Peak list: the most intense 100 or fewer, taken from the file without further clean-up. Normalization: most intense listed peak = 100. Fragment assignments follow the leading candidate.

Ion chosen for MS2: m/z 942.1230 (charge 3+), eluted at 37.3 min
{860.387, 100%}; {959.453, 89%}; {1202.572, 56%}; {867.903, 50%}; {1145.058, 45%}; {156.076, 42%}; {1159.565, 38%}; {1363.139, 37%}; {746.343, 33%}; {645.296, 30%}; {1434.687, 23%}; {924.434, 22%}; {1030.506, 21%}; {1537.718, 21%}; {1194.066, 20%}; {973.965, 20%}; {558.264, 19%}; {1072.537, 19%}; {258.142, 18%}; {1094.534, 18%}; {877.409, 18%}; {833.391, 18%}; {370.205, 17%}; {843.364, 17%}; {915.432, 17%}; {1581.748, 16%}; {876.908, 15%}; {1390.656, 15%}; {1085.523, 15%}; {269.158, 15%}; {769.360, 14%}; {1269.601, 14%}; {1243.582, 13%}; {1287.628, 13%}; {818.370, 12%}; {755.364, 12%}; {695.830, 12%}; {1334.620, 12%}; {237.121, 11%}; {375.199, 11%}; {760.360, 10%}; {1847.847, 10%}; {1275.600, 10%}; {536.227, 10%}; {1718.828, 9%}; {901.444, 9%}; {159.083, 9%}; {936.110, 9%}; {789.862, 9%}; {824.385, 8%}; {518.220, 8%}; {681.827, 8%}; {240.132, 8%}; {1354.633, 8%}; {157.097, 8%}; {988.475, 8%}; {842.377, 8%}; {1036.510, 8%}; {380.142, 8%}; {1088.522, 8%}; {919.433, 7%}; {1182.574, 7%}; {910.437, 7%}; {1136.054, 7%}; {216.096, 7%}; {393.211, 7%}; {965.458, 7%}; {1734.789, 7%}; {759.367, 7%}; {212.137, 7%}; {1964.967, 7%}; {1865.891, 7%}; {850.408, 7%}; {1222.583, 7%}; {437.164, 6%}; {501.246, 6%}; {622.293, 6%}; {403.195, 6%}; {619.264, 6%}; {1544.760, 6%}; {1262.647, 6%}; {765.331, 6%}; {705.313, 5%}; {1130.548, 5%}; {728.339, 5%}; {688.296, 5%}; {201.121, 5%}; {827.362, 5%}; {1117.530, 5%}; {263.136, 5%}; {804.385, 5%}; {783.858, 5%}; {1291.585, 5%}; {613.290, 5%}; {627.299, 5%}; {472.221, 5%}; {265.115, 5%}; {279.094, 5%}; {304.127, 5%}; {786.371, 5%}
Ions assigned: 156.076 -> y1, 269.158 -> y2, 370.205 -> y3, 501.246 -> y4, 558.264 -> y5, 645.296 -> y6, 746.343 -> y7, 860.387 -> y8, 959.453 -> y9, 1072.537 -> y10, 1159.565 -> y11, 1287.628 -> y12, 1434.687 -> y13, 1581.748 -> y14, 1718.828 -> y15, 1847.847 -> y16, 924.434 -> y16^2+, 973.965 -> y17^2+, 1030.506 -> y18^2+, 1094.534 -> y19^2+, 1145.058 -> y20^2+, 1202.572 -> y21^2+, 1334.620 -> y23^2+, 1363.139 -> y24^2+, 157.097 -> b2, 258.142 -> b3, 536.227 -> b5, 765.331 -> b7, 1243.582 -> b11, 622.293 -> b11^2+, 1390.656 -> b12, 695.830 -> b12^2+, 1537.718 -> b13, 769.360 -> b13^2+, 833.391 -> b14^2+, 876.908 -> b15^2+, 1865.891 -> b16, 1964.967 -> b17, 728.339 -> y7-H2O, 842.377 -> y8-H2O, 843.364 -> y8-NH3, 1269.601 -> y12-H2O, 915.432 -> y16-H2O^2+, 965.458 -> y17-NH3^2+, 1085.523 -> y19-H2O^2+, 1136.054 -> y20-H2O^2+, 1194.066 -> y21-NH3^2+, 1275.600 -> y22-NH3^2+, 1354.633 -> y24-NH3^2+, 240.132 -> b3-H2O, 403.195 -> b4-H2O, 518.220 -> b5-H2O, 619.264 -> b6-H2O, 1088.522 -> b10-H2O, 613.290 -> b11-H2O^2+, 760.360 -> b13-H2O^2+, 824.385 -> b14-H2O^2+, 1734.789 -> b15-H2O, 867.903 -> b15-H2O^2+, 936.110 -> p-H2O^3+, 201.121 -> int(SL), 216.096 -> int(QS), 237.121 -> int(TY-CO), 265.115 -> int(TY), 279.094 -> int(YD), 380.142 -> int(TYD), 437.164 -> int(GTYD), 877.409 -> b15^2+ 13C
Ranking: {"VGTYDTQLVEHFFQSLVNTSGMTLH": 0.99}
PTMs: none
Theoretical neutral mass: 2823.3538 Da
Mass error: -2.3 ppm
Neutral mass: 2823.347 Da
Residues the ladder does not order: none

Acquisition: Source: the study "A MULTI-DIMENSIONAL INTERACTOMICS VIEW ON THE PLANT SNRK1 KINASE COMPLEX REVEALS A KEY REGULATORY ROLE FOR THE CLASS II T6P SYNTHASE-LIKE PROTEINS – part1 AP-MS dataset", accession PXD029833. The biological source of the sample is Arabidopsis thaliana. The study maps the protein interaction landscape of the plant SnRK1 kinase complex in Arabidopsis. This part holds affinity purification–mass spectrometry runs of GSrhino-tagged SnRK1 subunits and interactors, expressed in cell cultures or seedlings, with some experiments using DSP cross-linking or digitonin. Protein digestion was performed with trypsin.